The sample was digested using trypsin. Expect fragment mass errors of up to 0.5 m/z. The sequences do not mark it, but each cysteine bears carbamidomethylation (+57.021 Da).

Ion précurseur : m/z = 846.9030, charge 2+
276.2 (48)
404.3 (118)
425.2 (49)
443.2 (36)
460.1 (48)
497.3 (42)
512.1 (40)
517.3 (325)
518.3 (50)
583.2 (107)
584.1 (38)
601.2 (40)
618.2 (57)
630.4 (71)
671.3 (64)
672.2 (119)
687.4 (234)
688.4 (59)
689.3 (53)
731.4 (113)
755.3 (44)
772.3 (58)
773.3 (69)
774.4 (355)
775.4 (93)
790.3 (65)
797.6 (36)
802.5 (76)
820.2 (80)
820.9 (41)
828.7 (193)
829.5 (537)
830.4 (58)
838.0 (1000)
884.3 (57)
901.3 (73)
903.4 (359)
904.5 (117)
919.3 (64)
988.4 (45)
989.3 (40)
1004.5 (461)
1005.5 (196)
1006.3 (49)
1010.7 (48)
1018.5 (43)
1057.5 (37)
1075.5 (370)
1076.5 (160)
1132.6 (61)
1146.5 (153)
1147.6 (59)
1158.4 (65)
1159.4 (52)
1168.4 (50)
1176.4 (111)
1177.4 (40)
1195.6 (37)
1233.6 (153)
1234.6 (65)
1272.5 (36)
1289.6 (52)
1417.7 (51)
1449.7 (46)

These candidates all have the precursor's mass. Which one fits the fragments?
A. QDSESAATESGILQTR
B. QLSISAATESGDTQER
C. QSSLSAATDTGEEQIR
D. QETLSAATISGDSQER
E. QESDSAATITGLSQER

A, QDSESAATESGILQTR.

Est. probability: 0.99
Ion assignments: 276.2 = y(2); 404.3 = y(3); 517.3 = y(4); 630.4 = y(5); 687.4 = y(6); 774.4 = y(7); 903.4 = y(8); 1004.5 = y(9); 1075.5 = y(10); 1146.5 = y(11); 1233.6 = y(12); 1449.7 = y(14); 460.1 = b(4); 618.2 = b(6); 689.3 = b(7); 790.3 = b(8); 919.3 = b(9); 1006.3 = b(10); 1176.4 = b(12); 1289.6 = b(13); 1417.7 = b(14); 1057.5 = y(10)-H2O; 601.2 = b(6)-NH3; 671.3 = b(7)-H2O; 672.2 = b(7)-NH3; 772.3 = b(8)-H2O; 773.3 = b(8)-NH3; 901.3 = b(9)-H2O; 988.4 = b(10)-H2O; 1272.5 = b(13)-NH3; 838.0 = prec-H2O++; 518.3 = y(4) M+1; 688.4 = y(6) M+1; 775.4 = y(7) M+1; 904.5 = y(8) M+1; 1005.5 = y(9) M+1; 1076.5 = y(10) M+1; 1147.6 = y(11) M+1; 1177.4 = b(12) M+1; 1234.6 = y(12) M+1